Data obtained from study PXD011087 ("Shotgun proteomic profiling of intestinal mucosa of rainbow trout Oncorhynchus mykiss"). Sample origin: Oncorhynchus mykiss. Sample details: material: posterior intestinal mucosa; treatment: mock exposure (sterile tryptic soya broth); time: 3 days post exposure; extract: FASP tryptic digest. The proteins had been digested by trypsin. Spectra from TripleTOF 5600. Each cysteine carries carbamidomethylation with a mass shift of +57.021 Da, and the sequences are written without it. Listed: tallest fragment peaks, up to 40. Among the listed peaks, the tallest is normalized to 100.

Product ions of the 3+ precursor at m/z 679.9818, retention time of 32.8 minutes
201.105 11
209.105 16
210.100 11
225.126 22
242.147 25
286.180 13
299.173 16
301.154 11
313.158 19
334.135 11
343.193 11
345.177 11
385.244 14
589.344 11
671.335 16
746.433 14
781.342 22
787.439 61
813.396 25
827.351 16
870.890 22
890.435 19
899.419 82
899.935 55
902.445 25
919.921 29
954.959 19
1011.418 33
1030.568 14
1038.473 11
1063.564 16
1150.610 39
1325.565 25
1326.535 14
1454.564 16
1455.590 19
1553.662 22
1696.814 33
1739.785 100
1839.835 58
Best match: AQVSVVEGDDEKSSEEAMK
Match probability: 90%
Competing matches: none
Cleavages seen: 6 of 18 | Order not shown by the fragments: A1-Q2, S4-V5, V6-E7, G8-D10, E11-K12, S13-K19
Ions assigned: 781.34 (y7), 1038.47 (y9), 1325.57 (y12), 1553.66 (y14), 1739.79 (y16), 919.92 (y17^2), 299.17 (b3), 286.18 (internal-VSV), 345.18 (internal-EKS), 385.24 (internal-VSVV)